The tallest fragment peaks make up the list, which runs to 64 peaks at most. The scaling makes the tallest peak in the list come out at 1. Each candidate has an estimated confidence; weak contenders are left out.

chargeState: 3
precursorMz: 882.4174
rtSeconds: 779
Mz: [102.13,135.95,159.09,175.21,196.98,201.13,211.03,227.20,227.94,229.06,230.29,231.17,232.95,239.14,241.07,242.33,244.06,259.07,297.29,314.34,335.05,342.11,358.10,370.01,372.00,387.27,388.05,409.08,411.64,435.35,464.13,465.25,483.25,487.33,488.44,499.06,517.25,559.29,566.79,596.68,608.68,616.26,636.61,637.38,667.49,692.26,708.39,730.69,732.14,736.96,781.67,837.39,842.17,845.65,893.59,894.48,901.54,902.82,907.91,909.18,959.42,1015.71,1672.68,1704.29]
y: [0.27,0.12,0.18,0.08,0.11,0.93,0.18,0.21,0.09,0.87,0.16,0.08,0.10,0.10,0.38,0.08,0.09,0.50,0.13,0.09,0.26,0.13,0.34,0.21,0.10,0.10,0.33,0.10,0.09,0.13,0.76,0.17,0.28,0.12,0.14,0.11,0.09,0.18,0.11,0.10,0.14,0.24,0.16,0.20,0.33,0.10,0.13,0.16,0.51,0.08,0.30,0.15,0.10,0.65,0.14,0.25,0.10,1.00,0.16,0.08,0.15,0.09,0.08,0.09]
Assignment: VEEEEILNQVEQLRVEEDEC[Carbamidomethyl]R [99%]
Modifications: carbamidomethylation on C20
Elemental formula: C108H177N31O44S
Theoretical neutral mass: 2644.2286 Da
Error: +0.7 ppm
Explained intensity: 53%
Cleavages seen: 13 of 20
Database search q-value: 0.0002
Measured neutral mass: 2644.230 Da
Order taken from the database: V1-E2, Q12-V15, E16-D18
Fragment assignments: y1 +R 175.21, y2 +C[Carbamidomethyl] 335.05, y3 +E 464.13, y6 +EED 837.39, y10^2+ 667.49, y11^2+ +E 732.14, y11^3+ 488.44, y12^2+ +V 781.67, y13^2+ +Q 845.65, y14^2+ +N 902.82, y15^2+ +L 959.42, y16^2+ +I 1015.71, b2 +VE 229.06, b3 +E 358.10, b5 +EE 616.26, y13-17 1672.68, y14-18^2+ 893.59, b2-18 211.03, a2 201.13, y3 isotope 465.25

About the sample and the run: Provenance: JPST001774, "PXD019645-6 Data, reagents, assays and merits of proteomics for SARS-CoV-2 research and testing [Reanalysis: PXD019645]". Digestion of the proteins employed trypsin. Instrument of acquisition: Orbitrap Fusion Lumos. MS2 resolution: low (0.5 m/z tolerance).